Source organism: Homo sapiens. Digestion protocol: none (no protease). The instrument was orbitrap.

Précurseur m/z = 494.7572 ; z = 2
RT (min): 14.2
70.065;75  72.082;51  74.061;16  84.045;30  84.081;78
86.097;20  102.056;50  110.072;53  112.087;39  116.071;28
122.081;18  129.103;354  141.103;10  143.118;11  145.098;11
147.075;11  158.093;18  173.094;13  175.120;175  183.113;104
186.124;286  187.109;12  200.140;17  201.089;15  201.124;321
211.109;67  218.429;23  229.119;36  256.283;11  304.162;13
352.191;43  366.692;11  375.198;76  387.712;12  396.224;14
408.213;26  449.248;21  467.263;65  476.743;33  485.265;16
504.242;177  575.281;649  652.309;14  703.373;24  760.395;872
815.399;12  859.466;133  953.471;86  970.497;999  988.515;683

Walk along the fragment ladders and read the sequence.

At charge 2+, a precursor m/z of 494.7572 gives a neutral mass of 987.500 Da.

y series, reading in from the C-terminus, initial value water plus a proton (19.018):
y1 175.120: +156.102 = R
y2 304.162: +129.042 = E
y3 375.198: +71.036 = A
y4 504.242: +129.044 = E
y5 575.281: +71.039 = A
y6 703.373: +128.092 = K
y7 760.395: +57.022 = G
y8 859.466: +99.071 = V
Delta (MH+ - last y): 129.04 = E

The match is the peptide EVGKAEAER. Its calculated mass is 987.499 Da.

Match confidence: 99%
Fragment annotation: immonium V (72.08); immonium E-H2O (84.05); immonium K-NH3 (84.08); a1 (102.06); immonium R-NH3 (112.09); y1-NH3 (158.09); internal AE-CO (173.09); y1 (175.12); internal GK (186.12); internal KA (200.14); internal AE (201.09); a2 (201.12); b2-H2O (211.11); b2 (229.12); y2 (304.16); y6++ (352.19); y3 (375.20); b4-H2O (396.22); b5-H2O (467.26); y4 (504.24); y5 (575.28); y6 (703.37); y7 (760.40); y8 (859.47)